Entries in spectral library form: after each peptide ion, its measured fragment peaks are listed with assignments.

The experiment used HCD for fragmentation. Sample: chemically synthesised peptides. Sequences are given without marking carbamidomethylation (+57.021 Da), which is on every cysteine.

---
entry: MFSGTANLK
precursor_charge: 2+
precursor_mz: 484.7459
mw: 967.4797
ions:
  690.376: 1.000  # y7+
  251.120: 0.707  # a2+
  279.115: 0.331  # b2+
  837.444: 0.257  # y8+
  475.741: 0.239  # precursor-H2O++
  603.344: 0.129  # y6+
  206.099: 0.057
  419.226: 0.049  # y8++
  672.364: 0.046  # y7-H2O+
  366.147: 0.045  # b3+
  819.434: 0.037  # y8-H2O+
  410.219: 0.029  # y8-H2O++
  336.686: 0.028  # y7-H2O++
  460.744: 0.028
  541.781: 0.028
  546.323: 0.023  # y5+
  120.081: 0.021  # immonium F
  467.229: 0.020
  445.275: 0.019  # y4+
  466.735: 0.014
  235.108: 0.012  # int(FS)
Match confidence: very high, 99%

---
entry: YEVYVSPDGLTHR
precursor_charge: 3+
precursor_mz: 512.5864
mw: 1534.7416
ions:
  293.112: 1.000  # b2+
  795.409: 0.802  # y7+
  265.118: 0.784  # a2+
  136.075: 0.739  # immonium Y
  622.323: 0.711  # y11++
  398.208: 0.589  # y7++
  263.138: 0.415  # int(VY)
  572.789: 0.412  # y10++
  441.724: 0.394  # y8++
  389.203: 0.368  # y7-H2O++
  432.718: 0.318  # y8-H2O++
  235.143: 0.282  # int(VY-CO)
  882.440: 0.277  # y8+
  613.318: 0.267  # y11-H2O++
  392.180: 0.262  # b3+
  563.783: 0.241  # y10-H2O++
  491.258: 0.236  # y9++
  506.584: 0.228  # precursor-H2O+++
  583.330: 0.226  # y5+
  777.398: 0.224  # y7-H2O+
  698.356: 0.193  # y6+
  505.921: 0.171
  482.253: 0.156  # y9-H2O++
  864.431: 0.156  # y8-H2O+
  503.751: 0.138
  413.224: 0.132  # y3+
  350.169: 0.121  # int(YVS)
  449.239: 0.119  # int(VYVS)
  362.207: 0.113  # int(VYV)
  555.243: 0.112  # b4+
  507.244: 0.108
  981.510: 0.105  # y9+
  628.376: 0.102
  187.107: 0.096  # int(VS)
  678.339: 0.085  # y12-H2O++ iso1
  686.845: 0.081  # y12++
  774.396: 0.079
  677.841: 0.079  # y12-H2O++
  110.071: 0.076  # immonium H
  963.497: 0.073  # y9-H2O+
Match confidence: very high, 99%

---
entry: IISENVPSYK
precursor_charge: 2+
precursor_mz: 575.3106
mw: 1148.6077
ions:
  494.261: 1.000  # y4+
  199.180: 0.649  # a2+
  923.446: 0.358  # y8+
  331.124: 0.170  # int(SEN)
  227.175: 0.140  # b2+
  310.176: 0.123  # y2+
  707.370: 0.088  # y6+
  476.251: 0.087  # y4-H2O+
  593.332: 0.073  # y5+
  430.193: 0.071  # int(SENV)
  217.081: 0.070  # int(SE)
  397.206: 0.066  # y3+
  836.415: 0.059  # y7+
  402.199: 0.057
  330.143: 0.057  # int(PSY-H2O)
  1036.531: 0.056  # y9+
  348.154: 0.053  # int(PSY)
  136.076: 0.046  # immonium Y
  147.113: 0.045  # y1+
  185.092: 0.038  # int(PS)
  262.150: 0.037
  201.123: 0.034  # int(IS)
  129.102: 0.034  # y1-H2O+
  186.123: 0.031  # int(NV-CO)
  189.087: 0.029  # int(SE-CO)
  173.128: 0.024  # int(IS-CO)
  407.189: 0.024
  130.086: 0.024  # y1-NH3+
  379.198: 0.024  # y3-H2O+
  1037.521: 0.024
  175.119: 0.023
  708.385: 0.022
  366.163: 0.022
  214.119: 0.022  # int(NV)
  292.166: 0.021  # y2-H2O+
  314.207: 0.021  # b3+
  543.276: 0.021
  933.425: 0.021
  905.424: 0.020
  731.365: 0.020
Match confidence: very high, 99%

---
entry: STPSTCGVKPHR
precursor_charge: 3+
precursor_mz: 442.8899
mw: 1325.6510
ions:
  569.791: 1.000  # y10++
  380.197: 0.925  # y10+++
  521.265: 0.213  # y9++
  189.087: 0.167  # b2+
  161.092: 0.158  # a2+
  143.081: 0.131
  522.248: 0.122
  409.229: 0.119  # y3+
  436.887: 0.118  # precursor-H2O+++
  116.070: 0.115
  409.863: 0.106
  565.765: 0.095
  477.750: 0.082  # y8++
  175.118: 0.050  # y1+
  427.221: 0.036  # y7++
  560.786: 0.034  # y10-H2O++
  437.544: 0.034
  129.102: 0.033  # int(GV-CO)
  537.325: 0.033  # y4+
  185.092: 0.031  # int(PS)
  690.285: 0.030
  602.258: 0.025  # int(PSTCGV)
  614.293: 0.025
  693.412: 0.022  # y6+
  730.353: 0.021
  526.257: 0.019
  348.502: 0.018
  268.128: 0.018  # b3-H2O+
  551.779: 0.018
  157.097: 0.018  # int(GV)
  374.192: 0.018
  512.261: 0.018  # y9-H2O++
  199.107: 0.017  # int(TP)
  377.514: 0.017
  853.447: 0.017  # y7+
  426.882: 0.016
  964.461: 0.016
  1041.522: 0.015  # y9+
  368.189: 0.015
  556.759: 0.015
Match confidence: very high, 99%